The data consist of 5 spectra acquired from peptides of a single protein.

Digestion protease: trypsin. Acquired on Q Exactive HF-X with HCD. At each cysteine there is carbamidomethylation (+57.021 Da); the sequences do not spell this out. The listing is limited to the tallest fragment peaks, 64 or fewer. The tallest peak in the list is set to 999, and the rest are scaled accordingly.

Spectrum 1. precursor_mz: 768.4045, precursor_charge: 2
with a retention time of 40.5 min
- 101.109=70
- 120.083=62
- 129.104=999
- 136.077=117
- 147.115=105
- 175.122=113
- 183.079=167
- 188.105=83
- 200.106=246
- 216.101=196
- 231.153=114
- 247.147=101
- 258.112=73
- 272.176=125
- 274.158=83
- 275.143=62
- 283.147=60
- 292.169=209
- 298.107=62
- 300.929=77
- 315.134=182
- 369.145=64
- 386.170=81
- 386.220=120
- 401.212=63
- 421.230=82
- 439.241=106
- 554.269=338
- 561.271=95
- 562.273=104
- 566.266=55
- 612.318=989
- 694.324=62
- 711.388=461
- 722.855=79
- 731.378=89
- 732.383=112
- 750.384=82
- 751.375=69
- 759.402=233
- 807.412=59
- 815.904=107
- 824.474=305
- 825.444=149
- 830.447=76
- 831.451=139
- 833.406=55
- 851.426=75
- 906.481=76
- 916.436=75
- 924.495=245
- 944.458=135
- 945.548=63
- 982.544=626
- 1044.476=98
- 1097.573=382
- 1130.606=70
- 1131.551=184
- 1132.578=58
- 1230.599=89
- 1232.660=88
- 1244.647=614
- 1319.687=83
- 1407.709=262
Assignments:
- y1 +R, 175.122
- y2 +P, 272.176
- y3 +N, 386.220
- y5 +PE, 612.318
- y6 +V, 711.388
- y7 +I, 824.474
- y9 +GT, 982.544
- y10 +D, 1097.573
- y11 +F, 1244.647
- y12 +Y, 1407.709
- b2 +KY, 292.169
- b3 +F, 439.241
- b4 +D, 554.269
- b8, 924.495
- b2-H2O, 274.158
- b2-NH3, 275.143
- b3-H2O, 421.230
- b6-H2O, 694.324
- b7-H2O, 807.412
- b8-H2O, 906.481
- b10-H2O, 1132.578
- a1, 101.109
- precursor-H2O^2+, 759.402
- imm(F), 120.083
- imm(Y), 136.077
Possible peptides:
1. KYFDGTIVPENPR: 99%

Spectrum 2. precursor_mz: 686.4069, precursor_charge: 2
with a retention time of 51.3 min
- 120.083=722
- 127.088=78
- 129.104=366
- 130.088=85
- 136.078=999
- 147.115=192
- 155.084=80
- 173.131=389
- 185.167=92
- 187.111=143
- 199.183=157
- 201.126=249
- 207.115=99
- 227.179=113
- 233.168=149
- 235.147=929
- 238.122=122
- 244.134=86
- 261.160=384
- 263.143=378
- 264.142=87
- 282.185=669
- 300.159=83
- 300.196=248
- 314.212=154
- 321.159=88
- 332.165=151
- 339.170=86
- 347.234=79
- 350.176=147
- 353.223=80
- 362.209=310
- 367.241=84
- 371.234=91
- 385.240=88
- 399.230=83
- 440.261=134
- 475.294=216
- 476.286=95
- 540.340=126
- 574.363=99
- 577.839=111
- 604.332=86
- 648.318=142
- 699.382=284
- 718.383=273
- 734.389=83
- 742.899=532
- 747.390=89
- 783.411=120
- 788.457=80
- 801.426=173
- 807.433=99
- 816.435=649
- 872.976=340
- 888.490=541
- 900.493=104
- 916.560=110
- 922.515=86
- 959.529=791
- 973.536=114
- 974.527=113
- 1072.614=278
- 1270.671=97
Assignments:
- y1 +K, 147.115
- y3 +SI, 347.234
- y5 +QE, 604.332
- y6 +N, 718.383
- y8 +AV, 888.490
- y9 +A, 959.529
- y10 +L, 1072.614
- b2 +VS, 187.111
- b3 +L, 300.196
- y1-H2O, 129.104
- y1-NH3, 130.088
- b3-H2O, 282.185
- internal SLL, 314.212
Possible peptides:
1. VSLLAAVNQESIK: 99%

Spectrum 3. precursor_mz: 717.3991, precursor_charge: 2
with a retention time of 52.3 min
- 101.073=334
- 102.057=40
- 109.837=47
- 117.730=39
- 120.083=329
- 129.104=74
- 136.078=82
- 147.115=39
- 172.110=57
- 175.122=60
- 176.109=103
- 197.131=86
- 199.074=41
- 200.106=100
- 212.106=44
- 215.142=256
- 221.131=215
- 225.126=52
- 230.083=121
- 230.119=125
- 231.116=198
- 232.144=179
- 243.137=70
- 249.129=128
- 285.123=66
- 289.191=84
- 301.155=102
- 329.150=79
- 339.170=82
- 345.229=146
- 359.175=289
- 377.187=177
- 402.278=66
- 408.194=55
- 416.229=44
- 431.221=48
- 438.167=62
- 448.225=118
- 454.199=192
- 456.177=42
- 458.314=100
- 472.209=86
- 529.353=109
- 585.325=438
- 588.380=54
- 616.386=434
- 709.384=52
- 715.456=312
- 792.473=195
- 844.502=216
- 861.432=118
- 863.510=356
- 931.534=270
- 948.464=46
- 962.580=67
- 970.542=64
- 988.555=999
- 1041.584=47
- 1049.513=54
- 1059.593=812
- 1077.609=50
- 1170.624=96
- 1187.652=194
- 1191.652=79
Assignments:
- y1 +K, 147.115
- y3 +AA, 289.191
- y4 +I, 402.278
- y6 +SV, 588.380
- y8 +GF, 792.473
- y9 +A, 863.510
- y10 +V, 962.580
- y11 +D, 1077.609
- y12 +N, 1191.652
- b2 +EI, 243.137
- b4 +ND, 472.209
- y1-H2O, 129.104
- y11-H2O, 1059.593
- b2-H2O, 225.126
- b3-H2O, 339.170
- b4-H2O, 454.199
- a1, 102.057
- a2, 215.142
- internal NDV, 329.150
- imm(F), 120.083
Possible peptides:
1. EINDVAGFSVIAAK: 99%

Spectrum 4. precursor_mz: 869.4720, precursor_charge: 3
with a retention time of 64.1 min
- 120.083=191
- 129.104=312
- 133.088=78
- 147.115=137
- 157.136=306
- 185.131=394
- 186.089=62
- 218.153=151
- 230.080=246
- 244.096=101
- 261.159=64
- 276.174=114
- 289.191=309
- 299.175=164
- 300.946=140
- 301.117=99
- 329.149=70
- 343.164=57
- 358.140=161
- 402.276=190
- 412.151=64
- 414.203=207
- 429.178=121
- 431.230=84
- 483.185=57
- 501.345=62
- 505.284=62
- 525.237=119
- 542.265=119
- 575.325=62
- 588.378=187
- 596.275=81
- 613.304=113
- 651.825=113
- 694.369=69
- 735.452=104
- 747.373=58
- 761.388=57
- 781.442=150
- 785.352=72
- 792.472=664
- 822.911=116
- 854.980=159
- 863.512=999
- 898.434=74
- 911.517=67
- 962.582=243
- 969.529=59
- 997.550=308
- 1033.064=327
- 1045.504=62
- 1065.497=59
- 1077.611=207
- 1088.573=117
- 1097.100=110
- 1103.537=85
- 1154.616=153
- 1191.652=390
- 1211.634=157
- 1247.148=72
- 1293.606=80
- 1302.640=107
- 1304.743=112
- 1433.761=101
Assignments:
- y1 +K, 147.115
- y2 +A, 218.153
- y3 +A, 289.191
- y4 +I, 402.276
- y5 +V, 501.345
- y6 +S, 588.378
- y7 +F, 735.452
- y8 +G, 792.472
- y9 +A, 863.512
- y10 +V, 962.582
- y11 +D, 1077.611
- y12 +N, 1191.652
- y13 +I, 1304.743
- y15^2+ +KE, 781.442
- y16^2+ +F, 854.980
- y17^2+ +I, 911.517
- y19^2+ +GD, 997.550
- y20^2+ +A, 1033.064
- y21^2+ +Q, 1097.100
- y22^2+ +D, 1154.616
- y23^2+ +N, 1211.634
- y24^2+ +A, 1247.148
- b2 +LA, 185.131
- b3 +N, 299.175
- b4 +D, 414.203
- b5 +Q, 542.265
- b6 +A, 613.304
- b8 +GD, 785.352
- b9 +I, 898.434
- b10 +F, 1045.504
- b12 +KE, 1302.640
- b12^2+, 651.825
- b15^2+ +IND, 822.911
- y1-H2O, 129.104
- y21-NH3^2+, 1088.573
- b5-NH3, 525.237
- b6-NH3, 596.275
- a2, 157.136
- internal AN, 186.089
- internal ND, 230.080
- internal DQ, 244.096
- internal FK, 276.174
- internal AND, 301.117
- internal NDV, 329.149
- internal IND, 343.164
- internal NDQ, 358.140
- internal ANDQ, 429.178
- imm(F), 120.083
Possible peptides:
1. LANDQAGDIFKEINDVAGFSVIAAK: 90%

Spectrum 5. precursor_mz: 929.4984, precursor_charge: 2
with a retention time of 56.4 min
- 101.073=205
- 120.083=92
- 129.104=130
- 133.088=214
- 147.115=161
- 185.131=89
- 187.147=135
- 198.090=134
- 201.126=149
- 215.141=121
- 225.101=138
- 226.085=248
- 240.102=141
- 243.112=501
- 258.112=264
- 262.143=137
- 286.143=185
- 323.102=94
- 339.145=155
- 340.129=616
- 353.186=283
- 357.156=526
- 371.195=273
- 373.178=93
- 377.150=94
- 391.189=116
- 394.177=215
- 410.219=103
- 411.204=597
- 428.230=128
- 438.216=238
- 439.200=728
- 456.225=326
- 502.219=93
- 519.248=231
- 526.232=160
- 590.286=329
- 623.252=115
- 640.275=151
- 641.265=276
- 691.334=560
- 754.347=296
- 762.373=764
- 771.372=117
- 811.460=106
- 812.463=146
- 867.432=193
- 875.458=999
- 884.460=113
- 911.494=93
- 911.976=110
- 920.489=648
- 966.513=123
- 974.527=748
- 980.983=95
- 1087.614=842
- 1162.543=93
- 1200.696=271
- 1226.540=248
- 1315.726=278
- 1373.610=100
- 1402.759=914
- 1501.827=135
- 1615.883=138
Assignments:
- y1 +K, 147.115
- y2 +D, 262.143
- y3 +E, 391.189
- y4 +Q, 519.248
- y5 +A, 590.286
- y6 +T, 691.334
- y7 +A, 762.373
- y8 +L, 875.458
- y9 +V, 974.527
- y10 +L, 1087.614
- y11 +I, 1200.696
- y12 +D, 1315.726
- y13 +S, 1402.759
- y14 +V, 1501.827
- y15 +N, 1615.883
- b2 +QN, 243.112
- b3 +N, 357.156
- b4 +V, 456.225
- b7 +SDI, 771.372
- b8 +L, 884.460
- y1-H2O, 129.104
- y3-H2O, 373.178
- y4-NH3, 502.219
- b2-H2O, 225.101
- b2-NH3, 226.085
- b3-H2O, 339.145
- b3-NH3, 340.129
- b4-H2O, 438.216
- b4-NH3, 439.200
- b5-NH3, 526.232
- b6-H2O, 640.275
- b6-NH3, 641.265
- b7-NH3, 754.347
- b8-NH3, 867.432
- a1, 101.073
- a4, 428.230
- precursor-H2O^2+, 920.489
- internal LA, 185.131
- internal QE-H2O, 240.102
- internal QE, 258.112
Possible peptides:
1. QNNVSDILVLATAQEDK: 99%

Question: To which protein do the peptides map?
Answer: Alanine--tRNA ligase (alaS, A0AAW8RDL1, Carnobacterium divergens).

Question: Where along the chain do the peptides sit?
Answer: KYFDGTIVPENPR (50-62), LANDQAGDIFKEINDVAGFSVIAAK (759-783), EINDVAGFSVIAAK (770-783), QNNVSDILVLATAQEDK (801-817), VSLLAAVNQESIK (818-830).

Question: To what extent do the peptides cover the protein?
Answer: 68 of 883 residues; coverage 8%.